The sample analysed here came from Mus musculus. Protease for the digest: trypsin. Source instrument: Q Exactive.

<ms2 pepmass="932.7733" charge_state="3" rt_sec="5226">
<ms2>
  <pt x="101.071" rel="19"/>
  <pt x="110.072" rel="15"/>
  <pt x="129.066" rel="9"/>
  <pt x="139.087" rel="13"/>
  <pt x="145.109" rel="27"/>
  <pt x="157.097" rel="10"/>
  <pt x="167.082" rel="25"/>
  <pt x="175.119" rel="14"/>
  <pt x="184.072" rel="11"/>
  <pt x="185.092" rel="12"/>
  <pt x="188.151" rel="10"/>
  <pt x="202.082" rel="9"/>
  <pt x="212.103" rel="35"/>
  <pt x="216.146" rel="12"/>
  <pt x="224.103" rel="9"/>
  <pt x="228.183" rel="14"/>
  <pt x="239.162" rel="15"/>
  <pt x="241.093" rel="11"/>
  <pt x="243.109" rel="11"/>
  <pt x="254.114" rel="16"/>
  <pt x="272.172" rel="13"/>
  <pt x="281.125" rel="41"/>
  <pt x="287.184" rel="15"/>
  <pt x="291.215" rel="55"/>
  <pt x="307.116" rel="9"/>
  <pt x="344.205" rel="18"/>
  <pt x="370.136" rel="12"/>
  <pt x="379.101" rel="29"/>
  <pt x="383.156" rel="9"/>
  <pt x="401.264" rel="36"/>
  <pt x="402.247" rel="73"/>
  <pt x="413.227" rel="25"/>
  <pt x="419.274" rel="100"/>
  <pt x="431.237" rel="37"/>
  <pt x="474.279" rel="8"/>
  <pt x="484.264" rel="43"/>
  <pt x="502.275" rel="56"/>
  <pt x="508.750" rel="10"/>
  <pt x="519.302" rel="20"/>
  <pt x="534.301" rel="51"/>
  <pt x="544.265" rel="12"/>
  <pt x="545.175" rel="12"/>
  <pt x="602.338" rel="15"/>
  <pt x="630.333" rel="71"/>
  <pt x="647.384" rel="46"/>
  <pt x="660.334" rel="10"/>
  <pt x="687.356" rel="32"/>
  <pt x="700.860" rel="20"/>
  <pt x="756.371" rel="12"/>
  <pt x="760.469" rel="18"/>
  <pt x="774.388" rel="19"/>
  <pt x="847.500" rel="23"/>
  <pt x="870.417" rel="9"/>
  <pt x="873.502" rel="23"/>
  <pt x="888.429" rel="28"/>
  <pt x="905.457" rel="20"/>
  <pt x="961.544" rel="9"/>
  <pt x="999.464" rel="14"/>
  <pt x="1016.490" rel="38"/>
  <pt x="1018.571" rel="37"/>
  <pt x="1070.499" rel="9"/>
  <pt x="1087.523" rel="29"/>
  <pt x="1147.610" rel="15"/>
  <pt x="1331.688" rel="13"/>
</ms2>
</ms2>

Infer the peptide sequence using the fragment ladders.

The precursor ion (m/z 932.7733, charge 3+) has a neutral mass of 2795.298 Da.

y-ion ladder, read starting at the C-terminus, from H2O plus a proton (19.018):
y1 291.215: +272.197 = K(+144.10)
y2 419.274: +128.059 = Q
y3 534.301: +115.027 = D
y4 647.384: +113.083 = L/I
y5 760.469: +113.085 = L/I
y6 847.500: +87.031 = S
y7 961.544: +114.044 = N
y8 1018.571: +57.027 = G
y9 1147.610: +129.039 = E
y11 1331.688: +184.078 = a gap that fits P + S (order open)
MH+ minus the last y ion: 1464.62 = a stretch of undetermined residues

The b series is read from the N-terminus and starts from a proton (1.007):
b1 216.146: +215.139 = A with the terminal +144.10
b2 287.184: +71.038 = A
b3 344.205: +57.021 = G
b4 431.237: +87.032 = S
b5 502.275: +71.038 = A
b6 630.333: +128.058 = Q
b7 687.356: +57.023 = G
b8 774.388: +87.032 = S
b9 888.429: +114.041 = N
b10 1016.490: +128.061 = Q
b11 1087.523: +71.033 = A

The complement of y 1331.688 lies 378.10 from b 1087.523: a stretch of undetermined residues

Reading, N- to C-terminus: (itraq4)-AAGSAQGSNQA{378.10}{184.078}EGNSLLDQK(itraq4) (unresolved stretches are given as masses). Leu and Ile weigh the same, so both are written L.

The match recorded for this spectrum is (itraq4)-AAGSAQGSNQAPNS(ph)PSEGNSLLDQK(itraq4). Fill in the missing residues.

PNS(ph) accounts for the 378.10 gap (calc. 378.094).
PS accounts for the 184.078 gap (calc. 184.085).
Total: 2795.297 Da calculated, 2795.298 Da from the precursor.

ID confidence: fairly confident, 95%
Fragment ions:
Imm-Q	101.071
internal-AG	129.066
tag ion	145.109
internal-PS-CO	157.097
internal-PS-H2O	167.082
internal-SN-H2O	184.072
internal-PS	185.092
a1	188.151
internal-SN	202.082
internal-PN	212.103
b1	216.146
internal-NQ	243.109
b2	287.184
y1	291.215
b3	344.205
internal-PNS(ph)	379.101
y2-H2O	401.264
y2-NH3	402.247
b4-H2O	413.227
y2	419.274
b4	431.237
a5	474.279
b5-H2O	484.264
b5	502.275
y3	534.301
a6	602.338
b6	630.333
y4	647.384
b7	687.356
y12-H3PO4 2+	700.860
b8-H2O	756.371
y5	760.469
b8	774.388
y6	847.500
b9-H2O	870.417
b9	888.429
y7	961.544
b10-NH3	999.464
b10	1016.490
y8	1018.571
b11-NH3	1070.499
b11	1087.523
y9	1147.610
y11	1331.688